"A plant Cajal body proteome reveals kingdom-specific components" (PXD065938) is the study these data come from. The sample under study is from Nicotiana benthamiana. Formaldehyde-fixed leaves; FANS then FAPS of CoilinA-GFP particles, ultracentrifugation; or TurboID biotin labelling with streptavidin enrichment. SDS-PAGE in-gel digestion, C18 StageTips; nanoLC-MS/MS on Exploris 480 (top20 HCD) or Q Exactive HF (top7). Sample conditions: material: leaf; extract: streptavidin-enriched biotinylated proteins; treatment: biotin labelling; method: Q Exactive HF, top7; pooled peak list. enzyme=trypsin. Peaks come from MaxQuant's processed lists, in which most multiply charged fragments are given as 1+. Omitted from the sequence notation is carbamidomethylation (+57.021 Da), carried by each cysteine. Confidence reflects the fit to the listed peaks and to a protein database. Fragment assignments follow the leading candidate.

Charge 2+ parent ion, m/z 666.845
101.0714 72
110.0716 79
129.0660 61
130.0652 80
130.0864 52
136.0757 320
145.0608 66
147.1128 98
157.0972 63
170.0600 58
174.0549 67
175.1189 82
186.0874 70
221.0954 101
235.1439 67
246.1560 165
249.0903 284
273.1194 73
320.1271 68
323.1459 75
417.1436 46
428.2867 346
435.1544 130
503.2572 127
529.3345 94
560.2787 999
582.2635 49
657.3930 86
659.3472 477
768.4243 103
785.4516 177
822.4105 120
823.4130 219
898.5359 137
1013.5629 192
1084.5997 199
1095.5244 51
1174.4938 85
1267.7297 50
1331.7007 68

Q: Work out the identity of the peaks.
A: y1 +K at 147.1128, y4 +PAI at 428.2867, y5 +T at 529.3345, y6 +Q at 657.3930, y7 +Q at 785.4516, y8 +I at 898.5359, y9 +D at 1013.5629, y10 +A at 1084.5997, b2 +M(+15.99)T at 249.0903, b3 +A at 320.1271, b4 +D at 435.1544, y1-NH3 at 130.0864, y7-NH3 at 768.4243, b4-H2O at 417.1436, a2 at 221.0954, Q immonium at 101.0714

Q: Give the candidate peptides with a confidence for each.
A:
1) M(+15.99)TADIQQTPAIK [99%]

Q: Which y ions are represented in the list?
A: y1, y4, y5, y6, y7, y8, y9 and y10.